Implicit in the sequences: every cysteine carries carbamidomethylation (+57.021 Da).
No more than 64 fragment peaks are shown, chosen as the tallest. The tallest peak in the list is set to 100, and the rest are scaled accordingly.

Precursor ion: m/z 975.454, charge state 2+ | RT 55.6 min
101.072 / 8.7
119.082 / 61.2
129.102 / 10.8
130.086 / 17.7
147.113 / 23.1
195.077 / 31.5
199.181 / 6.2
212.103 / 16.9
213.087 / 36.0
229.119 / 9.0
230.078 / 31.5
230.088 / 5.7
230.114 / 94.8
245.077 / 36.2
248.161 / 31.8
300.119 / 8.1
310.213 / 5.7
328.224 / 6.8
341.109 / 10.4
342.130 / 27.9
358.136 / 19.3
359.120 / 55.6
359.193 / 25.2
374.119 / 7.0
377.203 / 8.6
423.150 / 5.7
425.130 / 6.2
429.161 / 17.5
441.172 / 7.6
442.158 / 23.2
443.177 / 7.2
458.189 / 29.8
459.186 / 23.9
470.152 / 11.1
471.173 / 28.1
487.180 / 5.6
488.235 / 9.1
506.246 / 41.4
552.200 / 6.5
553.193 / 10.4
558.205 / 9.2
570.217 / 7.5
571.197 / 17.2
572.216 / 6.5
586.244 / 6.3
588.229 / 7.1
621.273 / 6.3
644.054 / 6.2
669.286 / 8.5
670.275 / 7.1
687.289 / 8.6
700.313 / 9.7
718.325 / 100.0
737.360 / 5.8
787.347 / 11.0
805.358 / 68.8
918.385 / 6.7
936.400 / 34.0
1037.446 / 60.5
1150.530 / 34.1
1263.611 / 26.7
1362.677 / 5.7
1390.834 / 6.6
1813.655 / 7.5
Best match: TQNDEVLLTMSPDEETK
ID confidence: confident, 99%
Theoretical neutral mass: 1948.8936 Da; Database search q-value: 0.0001; Protein match: 2-5A-dependent ribonuclease (Rnasel, Q05921); Position in protein: 542-558; Precursor neutral mass: 1948.893 Da
Interpreted peaks: 147.113 (y1), 248.161 (y2), 377.203 (y3), 506.246 (y4), 621.273 (y5), 718.325 (y6), 805.358 (y7), 936.400 (y8), 1037.446 (y9), 1150.530 (y10), 1263.611 (y11), 1362.677 (y12), 230.114 (b2), 459.186 (b4), 588.229 (b5), 687.289 (b6), 129.102 (y1-H2O), 130.086 (y1-NH3), 359.193 (y3-H2O), 488.235 (y4-H2O), 700.313 (y6-H2O), 787.347 (y7-H2O), 918.385 (y8-H2O), 737.360 (y13-H2O++), 212.103 (b2-H2O), 213.087 (b2-NH3), 441.172 (b4-H2O), 442.158 (b4-NH3), 570.217 (b5-H2O), 571.197 (b5-NH3), 669.286 (b6-H2O), 670.275 (b6-NH3), 229.119 (EV internal), 230.078 (ND internal), 245.077 (DE internal), 300.119 (SPD internal), 310.213 (LLT-H2O internal), 328.224 (LLT internal), 341.109 (NDE-H2O internal), 342.130 (PDE internal), 358.136 (QND internal), 359.120 (NDE internal), 374.119 (DEE internal), 429.161 (SPDE internal), 458.189 (NDEV internal), 471.173 (PDEE internal), 487.180 (QNDE internal), 572.216 (PDEET internal), 101.072 (imm. Q)

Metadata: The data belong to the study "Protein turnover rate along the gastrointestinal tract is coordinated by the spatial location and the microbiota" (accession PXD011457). The sample is from Mus musculus. The sample: fraction: SAX fraction pH 3. For digestion, trypsin was used. Which fragmentation method? HCD.